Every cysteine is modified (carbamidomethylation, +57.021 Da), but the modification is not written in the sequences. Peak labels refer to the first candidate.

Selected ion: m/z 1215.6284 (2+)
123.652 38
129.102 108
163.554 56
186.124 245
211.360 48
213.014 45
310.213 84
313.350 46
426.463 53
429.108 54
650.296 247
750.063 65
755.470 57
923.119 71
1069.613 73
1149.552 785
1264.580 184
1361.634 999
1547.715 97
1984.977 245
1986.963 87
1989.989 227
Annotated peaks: {"int GK": 186.12, "int PIV": 310.21, "y_5": 650.30, "b_7": 755.47, "b_9": 1069.61, "y_10": 1149.55, "y_11": 1264.58, "y_12": 1361.63, "y_13": 1547.72, "y_17": 1984.98}
Match: LFGKPIVQWPN(+0.98)GITIDQMSER
Estimated confidence: fairly high, 90%
PTMs: deamidation on N11
Formula: C110H172N28O32S
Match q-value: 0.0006
Order not shown by the fragments: L1-K4, P5-V7, G12-D16, Q17-R21

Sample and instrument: Species listed for the study: Spodoptera frugiperda and Trichoplusia ni. The sample: strain: High Five; material: cells; extract: tryptic peptides, high pH reversed-phase prefractionated; method: MaxQuant Andromeda peak list, HCD FTMS. Protein digestion was performed with trypsin. Multiply charged fragments may be listed at their singly charged m/z, since the data were charge-deconvoluted.